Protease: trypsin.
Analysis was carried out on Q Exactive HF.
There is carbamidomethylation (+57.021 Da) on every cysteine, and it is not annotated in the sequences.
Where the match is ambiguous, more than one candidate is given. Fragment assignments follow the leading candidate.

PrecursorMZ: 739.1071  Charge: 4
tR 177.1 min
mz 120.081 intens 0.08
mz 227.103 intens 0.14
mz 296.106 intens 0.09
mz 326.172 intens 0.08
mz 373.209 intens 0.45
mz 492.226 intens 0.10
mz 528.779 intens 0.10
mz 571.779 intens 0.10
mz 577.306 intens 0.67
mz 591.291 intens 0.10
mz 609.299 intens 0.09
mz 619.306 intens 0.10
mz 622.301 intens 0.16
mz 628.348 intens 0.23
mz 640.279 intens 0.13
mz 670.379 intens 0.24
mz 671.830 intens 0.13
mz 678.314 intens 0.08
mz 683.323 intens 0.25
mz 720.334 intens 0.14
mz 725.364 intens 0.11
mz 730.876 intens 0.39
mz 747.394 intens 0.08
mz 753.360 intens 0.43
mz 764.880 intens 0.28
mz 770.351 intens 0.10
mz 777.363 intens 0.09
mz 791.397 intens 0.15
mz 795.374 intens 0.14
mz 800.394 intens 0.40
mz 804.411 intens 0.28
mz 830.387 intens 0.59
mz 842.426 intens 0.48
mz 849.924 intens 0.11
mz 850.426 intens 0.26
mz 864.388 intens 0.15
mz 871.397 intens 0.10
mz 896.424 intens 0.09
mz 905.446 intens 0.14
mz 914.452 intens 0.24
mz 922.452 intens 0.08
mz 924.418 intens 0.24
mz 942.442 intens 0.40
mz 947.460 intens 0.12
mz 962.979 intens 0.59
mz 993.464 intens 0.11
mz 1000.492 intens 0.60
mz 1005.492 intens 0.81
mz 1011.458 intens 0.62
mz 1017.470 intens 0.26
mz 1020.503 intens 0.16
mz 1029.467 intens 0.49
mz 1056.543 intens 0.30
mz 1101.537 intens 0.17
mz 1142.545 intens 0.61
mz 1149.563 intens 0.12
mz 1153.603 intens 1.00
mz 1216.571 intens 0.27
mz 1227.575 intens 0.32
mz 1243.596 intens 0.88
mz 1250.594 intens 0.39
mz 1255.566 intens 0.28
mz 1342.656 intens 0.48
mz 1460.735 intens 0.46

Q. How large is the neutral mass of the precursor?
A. 2952.399 Da, which is the difference m/z − 1.00728 multiplied by 4.

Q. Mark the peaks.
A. {"373.209": "y3 +PEK", "670.379": "y6 +SPL", "842.426": "y8 +GD", "1005.492": "y9 +Y", "1142.545": "y10 +H", "571.779": "y10²⁺", "1243.596": "y11 +T", "622.301": "y11²⁺", "1342.656": "y12 +V", "671.830": "y12²⁺", "764.880": "y13²⁺ +W", "800.394": "y14²⁺ +A", "849.924": "y15²⁺ +V", "914.452": "y16²⁺ +E", "962.979": "y17²⁺ +P", "609.299": "b5", "795.374": "b7 +EG", "942.442": "b8 +F", "1029.467": "b9 +S", "1255.566": "b11 +PE", "791.397": "y14-H2O²⁺", "905.446": "y16-H2O²⁺", "492.226": "b4-H2O", "591.291": "b5-H2O", "720.334": "b6-H2O", "777.363": "b7-H2O", "924.418": "b8-H2O", "1011.458": "b9-H2O", "1227.575": "a11", "227.103": "PE internal", "326.172": "PEV internal", "120.081": "imm. F"}

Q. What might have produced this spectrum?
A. EKDHVEGFSPEVAWVTHYGDSPLPEK, probability 0.99